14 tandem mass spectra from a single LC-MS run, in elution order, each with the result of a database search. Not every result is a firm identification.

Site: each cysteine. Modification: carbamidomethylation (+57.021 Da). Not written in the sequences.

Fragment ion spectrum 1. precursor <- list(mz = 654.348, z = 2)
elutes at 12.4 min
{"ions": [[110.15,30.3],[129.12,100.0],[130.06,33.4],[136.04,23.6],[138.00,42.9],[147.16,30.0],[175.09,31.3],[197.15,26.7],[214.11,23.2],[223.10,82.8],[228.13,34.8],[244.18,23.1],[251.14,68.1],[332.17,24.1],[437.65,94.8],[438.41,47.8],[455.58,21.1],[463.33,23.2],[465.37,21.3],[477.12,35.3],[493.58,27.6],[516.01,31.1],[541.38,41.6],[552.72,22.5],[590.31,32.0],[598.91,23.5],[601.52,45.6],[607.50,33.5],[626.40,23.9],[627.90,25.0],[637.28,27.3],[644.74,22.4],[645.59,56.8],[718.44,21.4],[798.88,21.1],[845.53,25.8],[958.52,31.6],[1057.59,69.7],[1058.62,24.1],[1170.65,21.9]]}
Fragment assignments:
- y1-18, 129.12
- y1, 147.16
- a2, 223.10
- b2, 251.14
- b3-18, 332.17
- b4, 463.33
- b8^2, 465.37
- y4, 493.58
- b9^2, 516.01
- y5, 607.50
- p-18^2, 645.59
- y7, 845.53
- y8, 958.52
- y9, 1057.59
- y9 iso1, 1058.62
- y10, 1170.65
Best match: HLVITHNNTMK
Confidence: very high, 99%

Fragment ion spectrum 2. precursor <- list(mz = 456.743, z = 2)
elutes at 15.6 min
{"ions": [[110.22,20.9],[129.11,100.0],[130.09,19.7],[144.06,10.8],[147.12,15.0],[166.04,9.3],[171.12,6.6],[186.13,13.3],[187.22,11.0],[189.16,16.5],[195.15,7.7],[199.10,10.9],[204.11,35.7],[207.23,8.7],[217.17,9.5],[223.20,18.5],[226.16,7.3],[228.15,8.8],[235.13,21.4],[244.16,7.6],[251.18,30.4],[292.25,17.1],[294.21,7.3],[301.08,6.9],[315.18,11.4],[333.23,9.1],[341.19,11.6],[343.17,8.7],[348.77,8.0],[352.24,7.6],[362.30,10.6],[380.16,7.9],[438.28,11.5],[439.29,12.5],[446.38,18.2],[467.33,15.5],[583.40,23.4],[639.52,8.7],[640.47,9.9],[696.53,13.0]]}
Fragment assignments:
- Imm-H, 110.22
- y1-18, 129.11
- y1, 147.12
- y2-18, 186.13
- a2, 189.16
- b2-18, 199.10
- y2, 204.11
- b2, 217.17
- y5^2, 292.25
- y3, 333.23
- y6^2, 348.77
- a4, 439.29
- y4, 446.38
- b4, 467.33
- y5, 583.40
- y6, 696.53
Best match: DTIHLEGK
Confidence: very high, 99%

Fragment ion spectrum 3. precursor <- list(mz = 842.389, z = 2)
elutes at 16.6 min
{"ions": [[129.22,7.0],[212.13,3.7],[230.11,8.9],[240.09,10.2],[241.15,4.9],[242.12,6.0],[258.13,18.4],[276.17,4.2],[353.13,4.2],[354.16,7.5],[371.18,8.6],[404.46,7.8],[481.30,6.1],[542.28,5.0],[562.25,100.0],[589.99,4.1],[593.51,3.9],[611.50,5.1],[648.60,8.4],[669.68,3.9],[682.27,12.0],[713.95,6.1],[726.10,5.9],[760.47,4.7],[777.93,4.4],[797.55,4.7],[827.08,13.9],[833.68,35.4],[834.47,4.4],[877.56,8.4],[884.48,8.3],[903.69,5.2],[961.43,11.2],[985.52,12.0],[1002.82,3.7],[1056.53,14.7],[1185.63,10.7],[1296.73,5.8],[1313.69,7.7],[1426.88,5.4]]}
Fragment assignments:
- y1-18, 129.22
- a2, 230.11
- b2-18, 240.09
- b2, 258.13
- y2, 276.17
- b3-18, 353.13
- b3-17, 354.16
- b3, 371.18
- y3, 404.46
- b4-18, 481.30
- y10^2, 593.51
- b5-17, 611.50
- y11-18^2, 648.60
- y5 or b6-17, 682.27
- y12^2, 713.95
- y6, 797.55
- p-18^2, 833.68
- y7, 884.48
- y8, 985.52
- y9, 1056.53
- y10, 1185.63
- y11-17, 1296.73
- y11, 1313.69
- y12, 1426.88
Best match: QEIQEATSDYDKEK
Confidence: very high, 99%

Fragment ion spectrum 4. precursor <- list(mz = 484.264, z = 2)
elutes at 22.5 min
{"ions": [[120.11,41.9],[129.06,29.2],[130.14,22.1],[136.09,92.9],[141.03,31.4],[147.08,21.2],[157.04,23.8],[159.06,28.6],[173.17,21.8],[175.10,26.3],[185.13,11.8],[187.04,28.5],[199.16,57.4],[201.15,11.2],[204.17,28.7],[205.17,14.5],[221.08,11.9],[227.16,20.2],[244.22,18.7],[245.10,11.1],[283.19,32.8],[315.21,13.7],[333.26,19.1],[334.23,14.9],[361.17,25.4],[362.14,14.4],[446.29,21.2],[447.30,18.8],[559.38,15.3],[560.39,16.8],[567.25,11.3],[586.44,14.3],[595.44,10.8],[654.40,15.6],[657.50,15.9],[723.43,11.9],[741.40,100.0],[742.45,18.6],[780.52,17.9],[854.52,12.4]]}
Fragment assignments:
- Imm-F, 120.11
- y1-18, 157.04
- y1, 175.10
- a2, 199.16
- b2, 227.16
- y2-18, 244.22
- y3-18, 315.21
- y3, 333.26
- y5, 567.25
- y6, 654.40
- y7-18, 723.43
- y7, 741.40
- y7 iso1, 742.45
- y8, 854.52
Best match: LLSSSFASR
Confidence: moderate, 65%
Other contenders: LISSSFASR - very low, 35%

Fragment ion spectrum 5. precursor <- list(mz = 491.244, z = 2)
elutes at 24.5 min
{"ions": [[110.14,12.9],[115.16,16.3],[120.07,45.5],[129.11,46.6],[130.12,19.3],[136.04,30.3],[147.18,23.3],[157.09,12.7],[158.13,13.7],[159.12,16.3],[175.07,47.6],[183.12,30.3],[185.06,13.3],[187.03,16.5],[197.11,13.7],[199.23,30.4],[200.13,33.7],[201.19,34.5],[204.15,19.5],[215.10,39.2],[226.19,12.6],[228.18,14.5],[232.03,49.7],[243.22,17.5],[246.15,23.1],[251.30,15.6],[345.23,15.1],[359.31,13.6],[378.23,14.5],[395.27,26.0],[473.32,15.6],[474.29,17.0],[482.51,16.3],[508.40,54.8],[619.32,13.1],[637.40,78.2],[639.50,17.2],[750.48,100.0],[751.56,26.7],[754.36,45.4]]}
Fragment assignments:
- Imm-Y, 136.04
- y1-18, 157.09
- y1-17, 158.13
- y1, 175.07
- a2, 200.13
- b2, 228.18
- y2, 232.03
- b3, 359.31
- y3, 395.27
- b4, 474.29
- p-18^2, 482.51
- y4, 508.40
- b6, 750.48
- b6 iso1, 751.56
- y6, 754.36
Best match: NIMDLYGR
Confidence: very high, 99%

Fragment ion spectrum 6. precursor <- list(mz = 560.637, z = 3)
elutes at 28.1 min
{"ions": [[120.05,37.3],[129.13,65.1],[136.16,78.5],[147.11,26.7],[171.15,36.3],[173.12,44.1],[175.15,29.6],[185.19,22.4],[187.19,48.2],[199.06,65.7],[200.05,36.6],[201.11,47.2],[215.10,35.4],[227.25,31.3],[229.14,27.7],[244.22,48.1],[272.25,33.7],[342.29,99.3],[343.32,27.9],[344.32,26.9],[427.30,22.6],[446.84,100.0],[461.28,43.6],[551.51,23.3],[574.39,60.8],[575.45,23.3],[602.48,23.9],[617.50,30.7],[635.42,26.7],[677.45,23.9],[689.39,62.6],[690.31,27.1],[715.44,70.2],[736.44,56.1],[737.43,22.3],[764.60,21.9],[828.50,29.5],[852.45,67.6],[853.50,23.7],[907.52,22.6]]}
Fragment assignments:
- b2^2, 129.13
- Imm-Y, 136.16
- y1, 175.15
- a2, 229.14
- y3-18, 342.29
- y4, 461.28
- y5, 574.39
- y5 iso1, 575.45
- b5, 602.48
- y6, 689.39
- y6 iso1, 690.31
- b6, 715.44
- b7, 828.50
- y7, 852.45
- y7 iso1, 853.50
Best match: KKSEEIIYDLTQGR
Confidence: very high, 99%

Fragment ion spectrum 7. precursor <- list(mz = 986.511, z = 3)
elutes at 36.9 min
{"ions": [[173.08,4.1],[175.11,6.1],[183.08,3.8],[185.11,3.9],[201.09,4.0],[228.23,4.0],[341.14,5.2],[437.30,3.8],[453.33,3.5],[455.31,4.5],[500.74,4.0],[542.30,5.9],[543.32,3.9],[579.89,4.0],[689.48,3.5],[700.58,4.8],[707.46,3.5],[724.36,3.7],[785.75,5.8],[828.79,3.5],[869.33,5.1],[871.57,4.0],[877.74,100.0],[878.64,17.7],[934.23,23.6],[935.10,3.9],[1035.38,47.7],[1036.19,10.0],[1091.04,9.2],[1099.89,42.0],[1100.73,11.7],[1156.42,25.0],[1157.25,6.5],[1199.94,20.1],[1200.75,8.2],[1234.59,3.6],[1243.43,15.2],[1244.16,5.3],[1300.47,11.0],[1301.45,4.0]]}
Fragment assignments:
- a2, 173.08
- y1, 175.11
- b2-18, 183.08
- b2, 201.09
- b4-18, 341.14
- b5-18, 455.31
- y9^2, 500.74
- y13^2, 700.58
- y15^2, 785.75
- y17^2, 877.74
- y18^2, 934.23
- y20^2, 1035.38
- y21-17^2 or y21-18^2, 1091.04
- y21^2, 1099.89
- y22^2, 1156.42
- y23^2, 1199.94
- y24^2, 1243.43
- y25^2, 1300.47
Best match: EAGTNSSLETTLPSGLQLGTGVRPVSTER
Confidence: very high, 99%

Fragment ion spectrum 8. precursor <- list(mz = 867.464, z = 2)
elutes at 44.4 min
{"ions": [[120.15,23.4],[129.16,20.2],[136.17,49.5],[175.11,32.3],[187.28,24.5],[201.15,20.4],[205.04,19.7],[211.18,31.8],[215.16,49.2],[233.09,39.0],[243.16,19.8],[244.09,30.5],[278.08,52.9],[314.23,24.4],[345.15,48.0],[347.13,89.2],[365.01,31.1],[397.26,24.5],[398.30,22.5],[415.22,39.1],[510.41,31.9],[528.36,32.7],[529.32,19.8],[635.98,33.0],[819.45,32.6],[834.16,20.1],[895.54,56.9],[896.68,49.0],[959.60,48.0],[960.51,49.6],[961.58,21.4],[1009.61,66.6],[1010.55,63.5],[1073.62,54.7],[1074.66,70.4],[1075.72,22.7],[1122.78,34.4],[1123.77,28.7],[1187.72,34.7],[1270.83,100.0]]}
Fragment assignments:
- Imm-F, 120.15
- y1-18, 129.16
- y2, 244.09
- b2, 278.08
- b3-18, 347.13
- b3, 365.01
- y12^2, 635.98
- y8, 819.45
- y12, 1270.83
Best match: YNSVPLLQGFGISNPK
Confidence: high, 90%

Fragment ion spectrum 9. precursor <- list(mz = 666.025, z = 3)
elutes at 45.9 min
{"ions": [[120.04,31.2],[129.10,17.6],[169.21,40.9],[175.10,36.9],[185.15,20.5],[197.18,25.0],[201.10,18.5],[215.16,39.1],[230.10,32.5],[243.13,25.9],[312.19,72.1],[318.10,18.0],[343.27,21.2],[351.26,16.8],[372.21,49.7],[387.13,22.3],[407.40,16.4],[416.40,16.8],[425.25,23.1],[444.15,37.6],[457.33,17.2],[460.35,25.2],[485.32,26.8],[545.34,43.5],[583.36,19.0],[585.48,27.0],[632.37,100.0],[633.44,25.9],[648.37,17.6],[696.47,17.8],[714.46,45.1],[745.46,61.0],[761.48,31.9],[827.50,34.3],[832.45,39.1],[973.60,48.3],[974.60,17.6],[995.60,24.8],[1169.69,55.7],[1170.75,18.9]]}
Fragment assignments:
- y1, 175.10
- a2, 215.16
- b2, 243.13
- b3, 372.21
- y3, 387.13
- y4, 444.15
- a4, 457.33
- b4, 485.32
- y5, 545.34
- y11^2, 585.48
- y6, 632.37
- y6 iso1, 633.44
- b6-18, 696.47
- b6, 714.46
- y7, 745.46
- b7, 827.50
- y9, 973.60
- y9 iso1, 974.60
- y11, 1169.69
- y11 iso1, 1170.75
Best match: IEEITQIPVDIISTGPDR
Confidence: very high, 99%

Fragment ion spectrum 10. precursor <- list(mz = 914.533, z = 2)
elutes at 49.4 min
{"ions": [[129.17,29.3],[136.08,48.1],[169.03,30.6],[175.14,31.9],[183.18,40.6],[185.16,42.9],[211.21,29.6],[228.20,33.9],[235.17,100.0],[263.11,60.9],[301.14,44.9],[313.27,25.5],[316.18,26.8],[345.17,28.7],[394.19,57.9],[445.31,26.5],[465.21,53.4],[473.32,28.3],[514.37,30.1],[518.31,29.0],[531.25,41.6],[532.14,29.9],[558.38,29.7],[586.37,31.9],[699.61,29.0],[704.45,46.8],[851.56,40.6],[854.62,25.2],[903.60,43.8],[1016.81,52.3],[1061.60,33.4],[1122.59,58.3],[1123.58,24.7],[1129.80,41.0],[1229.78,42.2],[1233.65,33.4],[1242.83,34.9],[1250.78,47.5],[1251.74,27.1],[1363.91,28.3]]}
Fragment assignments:
- y1-18, 129.17
- b2, 185.16
- b3, 345.17
- a5, 445.31
- b5, 473.32
- a6, 558.38
- b6, 586.37
- b7, 699.61
- y8, 903.60
- y9, 1016.81
- y10, 1129.80
- y11, 1242.83
Best match: IACAGLLLISEIDALKK
Confidence: high, 90%

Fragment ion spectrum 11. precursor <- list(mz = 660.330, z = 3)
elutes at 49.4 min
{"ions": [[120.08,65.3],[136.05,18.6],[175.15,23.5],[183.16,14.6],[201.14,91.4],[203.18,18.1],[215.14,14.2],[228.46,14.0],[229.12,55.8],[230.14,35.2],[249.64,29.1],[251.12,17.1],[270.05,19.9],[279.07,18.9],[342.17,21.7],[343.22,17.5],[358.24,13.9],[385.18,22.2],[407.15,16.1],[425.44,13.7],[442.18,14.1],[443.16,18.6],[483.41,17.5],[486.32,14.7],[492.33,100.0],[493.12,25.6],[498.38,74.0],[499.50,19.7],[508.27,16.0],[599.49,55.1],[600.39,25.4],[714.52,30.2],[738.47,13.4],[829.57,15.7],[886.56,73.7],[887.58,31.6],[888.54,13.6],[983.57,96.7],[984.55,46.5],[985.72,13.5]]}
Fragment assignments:
- Imm-F, 120.08
- Imm-Y, 136.05
- y1, 175.15
- a2, 201.14
- b2, 229.12
- y4^2, 249.64
- b3, 342.17
- b7^2 or b4-18, 425.44
- b4, 443.16
- y9-18^2, 483.41
- y9^2, 492.33
- y4, 498.38
- y4 iso1, 499.50
- y5, 599.49
- y5 iso1, 600.39
- y6, 714.52
- y7, 829.57
- y8, 886.56
- y8 iso1, 887.58
- y9, 983.57
- y9 iso1, 984.55
Best match: DLLTQYDFPGDDTPIIR
Confidence: very high, 99%

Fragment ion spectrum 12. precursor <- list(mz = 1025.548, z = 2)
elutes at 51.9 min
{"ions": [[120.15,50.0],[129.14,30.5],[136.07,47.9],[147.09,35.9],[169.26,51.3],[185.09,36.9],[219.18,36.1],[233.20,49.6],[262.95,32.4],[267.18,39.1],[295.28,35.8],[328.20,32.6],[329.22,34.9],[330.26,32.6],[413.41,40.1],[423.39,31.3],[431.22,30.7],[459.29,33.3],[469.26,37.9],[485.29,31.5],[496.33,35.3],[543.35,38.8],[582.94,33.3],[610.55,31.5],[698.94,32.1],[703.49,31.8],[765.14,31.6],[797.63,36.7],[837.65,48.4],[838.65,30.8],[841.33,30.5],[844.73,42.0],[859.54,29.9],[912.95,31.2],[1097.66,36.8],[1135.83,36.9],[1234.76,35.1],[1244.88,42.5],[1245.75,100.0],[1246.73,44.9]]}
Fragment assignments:
- Imm-F, 120.15
- y1-18, 129.14
- y1, 147.09
- a3, 328.20
- b4, 485.29
- b6, 703.49
- y8, 837.65
- y8 iso1, 838.65
- y11, 1135.83
- y12, 1234.76
Best match: IIEESMIVANISAANFLSK
Confidence: high, 90%

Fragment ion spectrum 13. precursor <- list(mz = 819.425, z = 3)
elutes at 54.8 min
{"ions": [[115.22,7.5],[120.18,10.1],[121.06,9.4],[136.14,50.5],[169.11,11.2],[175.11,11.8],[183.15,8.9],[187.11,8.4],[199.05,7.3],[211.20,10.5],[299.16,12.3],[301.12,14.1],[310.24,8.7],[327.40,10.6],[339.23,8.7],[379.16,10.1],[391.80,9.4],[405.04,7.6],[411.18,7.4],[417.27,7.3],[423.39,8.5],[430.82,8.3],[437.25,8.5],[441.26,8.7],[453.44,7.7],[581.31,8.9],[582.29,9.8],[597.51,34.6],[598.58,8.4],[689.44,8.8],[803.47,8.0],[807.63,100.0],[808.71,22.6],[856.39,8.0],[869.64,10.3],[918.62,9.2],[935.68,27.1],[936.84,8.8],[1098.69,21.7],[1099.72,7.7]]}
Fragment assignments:
- Imm-F, 120.18
- Imm-Y, 136.14
- y1, 175.11
- y5^2, 299.16
- b3, 301.12
- b6-18, 581.31
- b6-17, 582.29
- y5, 597.51
- y7, 807.63
- y7 iso1, 808.71
- y8-17, 918.62
- y8, 935.68
- y8 iso1, 936.84
- y9, 1098.69
- y9 iso1, 1099.72
Best match: NGENALAFYTNYYQPIPLVLR
Confidence: high, 90%

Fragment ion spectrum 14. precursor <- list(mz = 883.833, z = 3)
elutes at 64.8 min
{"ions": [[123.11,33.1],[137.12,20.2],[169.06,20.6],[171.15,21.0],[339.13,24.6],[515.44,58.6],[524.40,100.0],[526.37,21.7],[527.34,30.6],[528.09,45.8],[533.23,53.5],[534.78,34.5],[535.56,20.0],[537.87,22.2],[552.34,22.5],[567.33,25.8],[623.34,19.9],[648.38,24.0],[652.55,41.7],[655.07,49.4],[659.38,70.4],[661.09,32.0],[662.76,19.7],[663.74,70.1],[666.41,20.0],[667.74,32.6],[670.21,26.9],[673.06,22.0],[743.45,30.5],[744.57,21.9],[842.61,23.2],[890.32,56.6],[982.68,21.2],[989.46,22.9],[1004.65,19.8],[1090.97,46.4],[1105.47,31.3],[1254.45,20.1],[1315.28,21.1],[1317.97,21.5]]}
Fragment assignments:
- b2, 171.15
- b4-17, 339.13
- b11^2, 537.87
- b6, 552.34
- b13^2, 623.34
- y7, 743.45
- y8, 842.61
- b9, 890.32
- b20^2, 982.68
- y9, 989.46
Best match: LGANPVPLQLAIGAEDTFVGVVDLIK
Confidence: high, 90%

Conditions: Taxon: Buchnera aphidicola str. APS (Acyrthosiphon pisum). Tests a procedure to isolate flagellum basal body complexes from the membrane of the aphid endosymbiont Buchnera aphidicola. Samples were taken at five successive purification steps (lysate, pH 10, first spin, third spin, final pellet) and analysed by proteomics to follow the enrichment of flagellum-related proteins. The protease here was trypsin. Acquired on Orbitrap Fusion. Fragments were measured at unit resolution, so match them within 0.5 m/z.